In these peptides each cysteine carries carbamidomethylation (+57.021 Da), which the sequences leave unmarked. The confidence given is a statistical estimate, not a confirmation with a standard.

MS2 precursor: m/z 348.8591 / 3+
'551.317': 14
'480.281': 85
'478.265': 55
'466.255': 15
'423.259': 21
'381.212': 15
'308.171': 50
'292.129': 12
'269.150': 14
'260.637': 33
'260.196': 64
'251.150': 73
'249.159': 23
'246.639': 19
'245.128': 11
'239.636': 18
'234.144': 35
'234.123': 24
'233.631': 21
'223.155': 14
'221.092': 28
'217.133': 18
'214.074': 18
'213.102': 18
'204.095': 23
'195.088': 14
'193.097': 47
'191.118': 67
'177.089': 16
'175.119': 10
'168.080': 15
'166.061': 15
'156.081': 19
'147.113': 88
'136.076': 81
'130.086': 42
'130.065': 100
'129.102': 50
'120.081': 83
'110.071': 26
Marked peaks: 110.071: imm. H; 129.102: y1-H2O; 130.086: y1-NH3; 136.076: imm. Y; 147.113: y1; 193.097: int GY-CO; 195.088: int HG; 221.092: int GY; 223.155: a2; 251.150: b2; 260.196: y2; 292.129: int AGY; 308.171: b3; 423.259: y3; 480.281: y4; 551.317: y5
Best hit: LHGWAGYIK [99%]
Formula: C51H73N13O11; Backbone bonds with an ion: 7 of 8; Precursor neutral mass: 1043.555 Da; Residues whose order the peaks leave open: L1-H2

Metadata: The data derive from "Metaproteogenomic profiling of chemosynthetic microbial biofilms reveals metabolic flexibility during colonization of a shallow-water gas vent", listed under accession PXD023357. Metaproteogenomic study of filamentous chemosynthetic microbial biofilms at a shallow-water CO2/H2S gas vent, comparing a young biofilm (grown 4 days on glass slides) with an established filament community on rocks. One sample of each stage was analysed by label-free metaproteomics, with metagenomes used for protein identification. Experimental condition: organism: microbial mat metagenome (Epsilon- and Gammaproteobacteria); material: filamentous microbial biofilm; setting: shallow-water marine gas vent, about 3 m depth; extract: total protein, Laemmli buffer and urea, in-gel trypsin digest; method: label-free nanoLC-MS/MS, C18, Q Exactive HF, data-dependent acquisition. Digestion of the proteins employed trypsin.